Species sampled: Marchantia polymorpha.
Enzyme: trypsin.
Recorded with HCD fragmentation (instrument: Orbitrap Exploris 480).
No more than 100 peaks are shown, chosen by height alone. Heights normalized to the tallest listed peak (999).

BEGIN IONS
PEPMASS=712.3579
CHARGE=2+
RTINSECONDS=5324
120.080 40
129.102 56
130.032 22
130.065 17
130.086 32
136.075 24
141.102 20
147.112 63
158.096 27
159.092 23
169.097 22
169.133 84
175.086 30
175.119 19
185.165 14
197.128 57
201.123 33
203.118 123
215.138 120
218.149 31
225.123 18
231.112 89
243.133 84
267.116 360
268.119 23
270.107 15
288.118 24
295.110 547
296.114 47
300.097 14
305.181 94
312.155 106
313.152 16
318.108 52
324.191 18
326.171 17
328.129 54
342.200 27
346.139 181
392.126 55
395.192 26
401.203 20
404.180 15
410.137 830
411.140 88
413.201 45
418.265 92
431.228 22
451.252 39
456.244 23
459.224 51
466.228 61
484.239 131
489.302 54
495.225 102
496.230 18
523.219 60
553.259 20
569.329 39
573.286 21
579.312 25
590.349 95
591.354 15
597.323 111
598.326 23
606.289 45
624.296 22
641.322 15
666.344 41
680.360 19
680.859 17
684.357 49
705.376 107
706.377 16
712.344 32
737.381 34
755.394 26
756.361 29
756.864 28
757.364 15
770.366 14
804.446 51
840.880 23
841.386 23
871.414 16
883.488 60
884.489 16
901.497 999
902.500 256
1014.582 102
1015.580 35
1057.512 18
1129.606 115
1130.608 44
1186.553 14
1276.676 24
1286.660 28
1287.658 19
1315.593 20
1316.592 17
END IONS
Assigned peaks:
m/z 901.497: y9
m/z 410.137: b3
m/z 295.110: b2
m/z 267.116: a2
m/z 902.500: y9 iso1
m/z 346.139: b3-CH4SO
m/z 484.239: internal-PVDTA
m/z 1129.606: y11
m/z 597.323: internal-PVDTAL
m/z 705.376: y7
m/z 312.155: internal-PVD
m/z 495.225: a4
m/z 1014.582: y10
m/z 590.349: y6
m/z 305.181: y3
m/z 418.265: y4
m/z 231.112: b2-CH4SO
m/z 411.140: b3 iso1
m/z 169.133: internal-PV-CO
m/z 147.112: y1
m/z 523.219: b4
m/z 883.488: y9-H2O
m/z 197.128: internal-PV
m/z 129.102: y1-H2O
m/z 392.126: b3-H2O
m/z 489.302: y5
m/z 804.446: y8
m/z 459.224: b4-CH4SO
m/z 296.114: b2 iso1
m/z 413.201: internal-PVDT
m/z 1130.608: y11 iso1
m/z 120.080: immonium F
m/z 451.252: y9^2+
m/z 1015.580: y10 iso1
m/z 201.123: y2-NH3
m/z 130.086: y1-NH3
m/z 218.149: y2
m/z 1276.676: y12
m/z 288.118: internal-DTA
m/z 268.119: a2 iso1
m/z 598.326: internal-PVDTAL iso1
m/z 401.203: internal-DTAL
m/z 680.360: prec-CH4SO^2+
m/z 496.230: a4 iso1
m/z 680.859: prec-CH4SO^2+ iso1
m/z 326.171: internal-DIP
m/z 871.414: b8-CH4SO
m/z 884.489: y9-H2O iso1
m/z 706.377: y7 iso1
m/z 270.107: internal-DTA-H2O
m/z 591.354: y6 iso1
m/z 770.366: b7-CH4SO
Best hit: M(+15.99)FDIPVDTALSAK - 99%
Elemental formula: C63H102N14O21S
Calculated monoisotopic mass: 1422.7065 Da
Precursor mass error: -3.7 ppm
Cleavages seen: 12 of 12
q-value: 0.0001
Protein's organism: Marchantia polymorpha
Residues whose order the peaks leave open: none